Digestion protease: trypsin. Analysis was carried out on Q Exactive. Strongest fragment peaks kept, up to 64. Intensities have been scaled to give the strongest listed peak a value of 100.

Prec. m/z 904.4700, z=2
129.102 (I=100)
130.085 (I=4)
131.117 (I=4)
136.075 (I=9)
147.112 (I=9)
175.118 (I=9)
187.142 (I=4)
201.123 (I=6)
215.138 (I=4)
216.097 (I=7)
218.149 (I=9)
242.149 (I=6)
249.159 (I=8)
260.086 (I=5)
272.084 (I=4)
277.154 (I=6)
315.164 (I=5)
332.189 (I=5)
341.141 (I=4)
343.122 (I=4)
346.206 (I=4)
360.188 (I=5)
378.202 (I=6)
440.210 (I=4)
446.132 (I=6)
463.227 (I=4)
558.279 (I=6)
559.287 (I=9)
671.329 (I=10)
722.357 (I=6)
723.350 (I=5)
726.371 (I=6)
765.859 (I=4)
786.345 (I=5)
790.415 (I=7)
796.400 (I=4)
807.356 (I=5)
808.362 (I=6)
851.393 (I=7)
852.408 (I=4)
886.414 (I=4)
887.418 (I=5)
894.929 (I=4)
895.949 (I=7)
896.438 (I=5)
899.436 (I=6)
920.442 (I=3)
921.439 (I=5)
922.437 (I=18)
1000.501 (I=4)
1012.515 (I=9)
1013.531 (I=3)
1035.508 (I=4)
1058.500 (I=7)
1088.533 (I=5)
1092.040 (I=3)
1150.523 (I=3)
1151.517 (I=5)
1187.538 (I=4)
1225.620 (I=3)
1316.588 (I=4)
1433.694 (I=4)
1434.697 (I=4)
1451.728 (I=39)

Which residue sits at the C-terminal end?
K (lysine).

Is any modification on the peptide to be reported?
No modification to report.

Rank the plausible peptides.
DLKPENVLLDAHMNAK
Certainty: 99%

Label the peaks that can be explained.
129.102 is y1-18; 130.085 is y1-17; 147.112 is y1; 201.123 is a2; 218.149 is y2; 315.164 is y3-17; 332.189 is y3; 341.141 is internal-PEN; 440.210 is internal-PENV; 463.227 is y4; 671.329 is y6; 726.371 is y13^2; 786.345 is y7; 790.415 is y14^2; 895.949 is parent-17^2; 899.436 is y8; 1012.515 is y9; 1225.620 is y11; 1433.694 is y13-18; 1434.697 is y13-17; 1451.728 is y13